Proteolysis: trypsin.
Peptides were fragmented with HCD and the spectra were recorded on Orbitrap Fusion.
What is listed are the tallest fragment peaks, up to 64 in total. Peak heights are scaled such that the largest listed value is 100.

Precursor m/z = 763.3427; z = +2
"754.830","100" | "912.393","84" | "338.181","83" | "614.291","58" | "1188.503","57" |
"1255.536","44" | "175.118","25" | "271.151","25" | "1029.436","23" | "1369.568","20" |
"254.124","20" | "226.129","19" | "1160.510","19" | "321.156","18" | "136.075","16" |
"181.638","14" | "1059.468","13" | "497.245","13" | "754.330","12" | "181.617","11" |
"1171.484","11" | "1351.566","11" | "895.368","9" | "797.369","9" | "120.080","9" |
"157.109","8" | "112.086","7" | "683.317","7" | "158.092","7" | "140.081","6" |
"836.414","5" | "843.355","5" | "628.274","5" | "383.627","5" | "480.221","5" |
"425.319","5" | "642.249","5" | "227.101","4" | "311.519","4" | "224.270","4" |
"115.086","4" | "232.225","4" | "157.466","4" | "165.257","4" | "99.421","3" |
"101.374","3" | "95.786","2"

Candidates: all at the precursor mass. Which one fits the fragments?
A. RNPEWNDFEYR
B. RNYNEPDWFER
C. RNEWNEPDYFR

Pick A, RNPEWNDFEYR. Number of matched b and y ions: 16 for A, 6 for B and 6 for C.

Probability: 99%
Fragment ions: 175.118 y1+, 338.181 y2+, 614.291 y4+, 843.355 y6+, 1029.436 y7+, 1255.536 y9+, 628.274 y9++, 1369.568 y10+, 271.151 b2+, 497.245 b4+, 683.317 b5+, 797.369 b6+, 912.393 b7+, 1059.468 b8+, 1188.503 b9+, 1351.566 b10+, 157.109 y1-H2O+, 158.092 y1-NH3+, 321.156 y2-NH3+, 254.124 b2-NH3+, 480.221 b4-NH3+, 895.368 b7-NH3+, 1171.484 b9-NH3+, 1160.510 a9+, 754.330 precursor-H2O++, 754.830 precursor-NH3++, 227.101 int. PE, 642.249 int. PEWND, 112.086 imm R-NH3, 120.080 imm F, 136.075 imm Y